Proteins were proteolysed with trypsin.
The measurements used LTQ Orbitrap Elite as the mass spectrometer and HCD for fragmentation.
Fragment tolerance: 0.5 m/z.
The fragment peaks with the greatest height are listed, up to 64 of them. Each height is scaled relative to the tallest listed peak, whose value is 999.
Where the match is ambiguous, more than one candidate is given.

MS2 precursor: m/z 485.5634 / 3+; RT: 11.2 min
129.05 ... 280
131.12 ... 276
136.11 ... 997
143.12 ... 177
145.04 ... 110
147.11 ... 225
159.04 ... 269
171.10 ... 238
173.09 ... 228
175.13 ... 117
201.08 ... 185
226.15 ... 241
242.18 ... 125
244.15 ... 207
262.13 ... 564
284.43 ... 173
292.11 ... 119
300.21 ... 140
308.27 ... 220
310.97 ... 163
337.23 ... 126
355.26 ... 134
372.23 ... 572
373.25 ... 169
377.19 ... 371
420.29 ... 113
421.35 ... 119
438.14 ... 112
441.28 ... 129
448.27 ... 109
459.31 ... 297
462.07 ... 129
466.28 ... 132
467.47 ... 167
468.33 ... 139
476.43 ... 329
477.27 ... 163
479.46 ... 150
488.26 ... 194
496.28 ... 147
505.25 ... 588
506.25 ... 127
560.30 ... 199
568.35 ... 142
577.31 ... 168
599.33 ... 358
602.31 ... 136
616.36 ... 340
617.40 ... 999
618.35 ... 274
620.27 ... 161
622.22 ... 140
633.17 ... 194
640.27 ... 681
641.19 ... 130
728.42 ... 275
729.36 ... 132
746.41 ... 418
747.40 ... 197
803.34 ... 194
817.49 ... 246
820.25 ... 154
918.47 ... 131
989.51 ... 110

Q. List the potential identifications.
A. ASSGYATAEGTSPQK
Conf.: near certain, 99%

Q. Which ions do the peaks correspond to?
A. 131.12 a2, 136.11 immonium Y, 147.11 y1, 159.04 b2, 355.26 b8^2 or y3-NH3, 372.23 y3, 373.25 y3 isotope, 441.28 y4-H2O, 448.27 b10^2 or b5-H2O, 459.31 y4, 466.28 b5, 560.30 y5, 599.33 y6-H2O, 617.40 y6, 618.35 y6 isotope, 620.27 b7-H2O, 746.41 y7, 747.40 y7 isotope, 817.49 y8, 918.47 y9, 989.51 y10

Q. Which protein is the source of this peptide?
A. Glucanase (cel9P, Q0PRM9, Ruminiclostridium cellulolyticum), residues 455 to 469.

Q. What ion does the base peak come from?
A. Identity of m/z 617.40: y6 - the last 6 residues (GTSPQK), charge 1+.

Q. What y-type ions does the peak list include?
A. y1, y3, y4, y5, y6, y7, y8, y9 and y10.

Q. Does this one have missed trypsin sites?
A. Count: 0.